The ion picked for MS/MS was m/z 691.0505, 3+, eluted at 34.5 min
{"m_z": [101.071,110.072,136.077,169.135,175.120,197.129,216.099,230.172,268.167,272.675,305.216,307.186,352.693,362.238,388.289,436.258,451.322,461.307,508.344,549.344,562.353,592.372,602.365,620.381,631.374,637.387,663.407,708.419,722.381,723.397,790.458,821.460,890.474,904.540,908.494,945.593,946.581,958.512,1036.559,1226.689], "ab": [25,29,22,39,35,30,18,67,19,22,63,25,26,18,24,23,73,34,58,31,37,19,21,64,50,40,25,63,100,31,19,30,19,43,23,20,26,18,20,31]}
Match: [TMTpro]-GVTC[Carbamidomethyl]VSQMPVAEGK[TMTpro] - probable
Modified residues: a TMTpro tag on the N-terminus, carbamidomethylation on C4 and a TMTpro tag on K14
Elemental formula: C76[13C]14H153N19[15N]4O27S2
Monoisotopic mass: 2070.1099 Da
Explained intensity: 56%
Bonds covered: 12 of 13
Ion assignments: 722.381 b4, 451.322 y1, 305.216 intact tag, 708.419 y4, 508.344 y2, 904.540 y6, 637.387 y3, 169.135 PV-CO internal, 562.353 b3, 461.307 b2, 821.460 b5, 197.129 PV internal, 101.071 Q immonium, 908.494 b6, 1036.559 b7, 790.458 y5-NH3, 268.167 PVA internal, 890.474 b6-H2O, 362.238 b1, 216.099 SQ internal

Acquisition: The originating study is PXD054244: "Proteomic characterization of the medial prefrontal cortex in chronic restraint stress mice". Sample: Mus musculus. Recorded for this sample: material: medial prefrontal cortex. Peptides were generated by digestion with trypsin. Tandem mass spectra were obtained on Orbitrap Fusion Lumos.